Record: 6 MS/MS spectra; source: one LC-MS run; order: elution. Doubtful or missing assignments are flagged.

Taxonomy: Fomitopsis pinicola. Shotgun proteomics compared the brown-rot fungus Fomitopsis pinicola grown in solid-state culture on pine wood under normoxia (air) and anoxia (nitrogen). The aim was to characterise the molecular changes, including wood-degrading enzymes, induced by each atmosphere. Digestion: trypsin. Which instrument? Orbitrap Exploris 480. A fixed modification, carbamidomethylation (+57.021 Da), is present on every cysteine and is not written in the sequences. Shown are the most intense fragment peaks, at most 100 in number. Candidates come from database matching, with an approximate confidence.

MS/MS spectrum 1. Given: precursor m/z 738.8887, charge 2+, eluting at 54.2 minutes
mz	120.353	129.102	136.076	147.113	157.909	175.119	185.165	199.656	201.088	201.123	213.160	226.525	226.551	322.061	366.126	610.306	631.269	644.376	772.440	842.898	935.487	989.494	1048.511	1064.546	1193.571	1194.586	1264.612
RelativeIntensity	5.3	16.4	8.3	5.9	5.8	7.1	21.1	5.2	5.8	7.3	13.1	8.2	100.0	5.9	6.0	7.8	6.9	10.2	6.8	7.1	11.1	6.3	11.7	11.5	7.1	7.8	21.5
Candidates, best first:
  VIAEEYQGGLLER [99%]
Interpreted peaks:
- Y immonium, 136.076
- y1, 175.119
- a2, 185.165
- b2, 213.160
- y6, 644.376
- y7, 772.440
- y8, 935.487
- y9, 1064.546
- y10, 1193.571
- y11, 1264.612

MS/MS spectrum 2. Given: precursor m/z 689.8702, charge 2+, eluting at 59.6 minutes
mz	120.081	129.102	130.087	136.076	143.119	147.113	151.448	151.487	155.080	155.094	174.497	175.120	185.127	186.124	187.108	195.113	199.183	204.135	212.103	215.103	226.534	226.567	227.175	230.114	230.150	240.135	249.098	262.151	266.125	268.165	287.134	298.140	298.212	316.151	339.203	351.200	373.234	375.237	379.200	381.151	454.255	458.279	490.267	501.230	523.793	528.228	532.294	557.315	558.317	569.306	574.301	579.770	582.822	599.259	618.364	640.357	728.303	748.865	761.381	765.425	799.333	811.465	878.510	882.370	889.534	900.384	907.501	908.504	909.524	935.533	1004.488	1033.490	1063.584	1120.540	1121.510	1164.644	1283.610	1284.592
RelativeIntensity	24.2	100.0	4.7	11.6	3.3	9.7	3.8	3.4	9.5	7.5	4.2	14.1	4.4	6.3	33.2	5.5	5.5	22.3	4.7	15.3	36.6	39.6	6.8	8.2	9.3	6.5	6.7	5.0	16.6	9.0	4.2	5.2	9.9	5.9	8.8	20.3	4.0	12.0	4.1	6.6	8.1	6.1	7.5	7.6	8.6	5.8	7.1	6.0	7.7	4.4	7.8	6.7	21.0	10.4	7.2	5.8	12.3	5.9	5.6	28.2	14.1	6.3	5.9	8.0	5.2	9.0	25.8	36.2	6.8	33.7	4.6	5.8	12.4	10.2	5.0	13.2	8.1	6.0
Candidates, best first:
  DVTQGIFKDISR [99%]
Interpreted peaks:
- F immonium, 120.081
- y1, 175.120
- a2, 187.108
- b2, 215.103
- y2, 262.151
- int TQG, 287.134
- b3-H2O, 298.140
- b3, 316.151
- y3, 375.237
- y4, 490.267
- b5, 501.230
- y9-NH3(2+), 523.793
- y9(2+), 532.294
- y10-NH3(2+), 574.301
- y10(2+), 582.822
- y5, 618.364
- b7, 761.381
- y6, 765.425
- y7, 878.510
- y8, 935.533
- b9, 1004.488
- y9, 1063.584
- y10, 1164.644
Looks chimeric with: HQDFAEATKEPGLAFAFGK (3+), giving y1 147.113, y2 204.135, b2 266.125, y3 351.200, b3 381.151, y5 569.306, b5 599.259, b6 728.303, b7 799.333, b8 900.384, y9 907.501

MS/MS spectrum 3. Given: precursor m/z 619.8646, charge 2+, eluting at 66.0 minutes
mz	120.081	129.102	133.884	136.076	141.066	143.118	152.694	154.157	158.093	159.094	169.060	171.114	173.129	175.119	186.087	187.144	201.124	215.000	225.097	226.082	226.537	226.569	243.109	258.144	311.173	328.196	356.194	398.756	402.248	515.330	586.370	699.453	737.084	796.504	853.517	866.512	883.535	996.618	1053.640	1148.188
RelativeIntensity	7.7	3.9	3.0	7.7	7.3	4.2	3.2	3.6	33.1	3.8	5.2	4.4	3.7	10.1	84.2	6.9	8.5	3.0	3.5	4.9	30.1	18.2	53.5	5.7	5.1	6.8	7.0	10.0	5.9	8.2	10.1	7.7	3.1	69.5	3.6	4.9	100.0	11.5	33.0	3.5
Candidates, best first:
  NAGISPLAINLR [99%]
Interpreted peaks:
- int GI-CO, 143.118
- a2, 158.093
- b2-NH3, 169.060
- int GI, 171.114
- int IS-CO, 173.129
- y1, 175.119
- b2, 186.087
- int IS, 201.124
- b3-H2O, 225.097
- b3-NH3, 226.082
- b3, 243.109
- int GIS, 258.144
- a4, 328.196
- b4, 356.194
- y7(2+), 398.756
- y3, 402.248
- y4, 515.330
- y5, 586.370
- y6, 699.453
- y7, 796.504
- y8-NH3, 866.512
- y8, 883.535
- y9, 996.618
- y10, 1053.640

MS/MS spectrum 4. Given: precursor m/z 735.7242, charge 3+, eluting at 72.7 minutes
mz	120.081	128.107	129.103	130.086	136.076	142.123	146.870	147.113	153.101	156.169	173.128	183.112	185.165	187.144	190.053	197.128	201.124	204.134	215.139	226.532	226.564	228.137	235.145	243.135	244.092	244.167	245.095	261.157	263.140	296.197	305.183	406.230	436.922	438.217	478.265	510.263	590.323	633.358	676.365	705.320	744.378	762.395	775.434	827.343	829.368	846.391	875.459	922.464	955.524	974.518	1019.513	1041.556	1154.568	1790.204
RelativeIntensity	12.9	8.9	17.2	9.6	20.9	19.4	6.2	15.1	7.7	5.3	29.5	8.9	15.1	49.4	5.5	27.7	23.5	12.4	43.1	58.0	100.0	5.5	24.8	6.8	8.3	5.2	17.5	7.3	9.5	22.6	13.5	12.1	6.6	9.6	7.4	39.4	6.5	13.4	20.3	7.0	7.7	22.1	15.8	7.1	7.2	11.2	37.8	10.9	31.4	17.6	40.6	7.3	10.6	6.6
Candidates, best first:
  YVLDAGAQGVLVPM[Oxidation]VSTAAQAK [90%]
Interpreted peaks:
- y1-H2O, 129.103
- y1-NH3, 130.086
- Y immonium, 136.076
- y1, 147.113
- y2-NH3, 201.124
- a2, 235.145
- int DAG, 244.092
- b2, 263.140
- y10-CH4SO(2+), 478.265
- y10(2+), 510.263
- y7, 676.365
- y8, 775.434
- y9, 922.464
- y10-CH4SO, 955.524
- y10, 1019.513

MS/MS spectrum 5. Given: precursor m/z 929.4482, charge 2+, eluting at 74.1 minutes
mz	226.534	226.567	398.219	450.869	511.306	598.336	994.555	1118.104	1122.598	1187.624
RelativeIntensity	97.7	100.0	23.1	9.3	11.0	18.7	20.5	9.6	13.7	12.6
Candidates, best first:
  FIHLSPEGIQEDSESAV [90%]
Interpreted peaks:
- b3, 398.219
- b4, 511.306
- b5, 598.336
- b10, 1122.598

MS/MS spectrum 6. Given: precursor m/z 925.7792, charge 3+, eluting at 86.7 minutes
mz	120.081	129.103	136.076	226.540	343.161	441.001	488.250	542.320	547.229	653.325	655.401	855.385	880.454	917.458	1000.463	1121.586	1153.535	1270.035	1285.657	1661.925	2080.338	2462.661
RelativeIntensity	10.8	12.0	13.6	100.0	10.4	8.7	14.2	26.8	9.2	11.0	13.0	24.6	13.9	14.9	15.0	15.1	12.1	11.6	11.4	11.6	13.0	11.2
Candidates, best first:
  NLKGVNDGSDFSQEYLQNIYDSIR [60%]
Interpreted peaks:
- F immonium, 120.081
- Y immonium, 136.076
- y5, 653.325
- y7, 880.454
- b10, 1000.463
- y9, 1121.586